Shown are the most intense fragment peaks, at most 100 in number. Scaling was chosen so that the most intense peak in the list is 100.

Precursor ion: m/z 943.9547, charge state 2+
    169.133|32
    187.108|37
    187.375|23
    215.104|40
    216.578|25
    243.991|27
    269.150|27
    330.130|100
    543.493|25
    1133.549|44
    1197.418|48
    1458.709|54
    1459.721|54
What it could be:
  DVDVPVEPEINFEAADK (90%)
Modifications: none
Molecular formula: C83H127N19O31
Precursor error: +0.2 ppm
Bond coverage: 4 of 16
Order not shown by the fragments: D1-V2, P5-E7, P8-K17
Ion assignments: 1133.549 -> y10, 1458.709 -> y13, 215.104 -> b2, 330.130 -> b3, 187.108 -> a2, 1459.721 -> y13 13C

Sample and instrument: Sample conditions: organism: Plasmodium falciparum. Protease for the digest: trypsin. These are HCD spectra.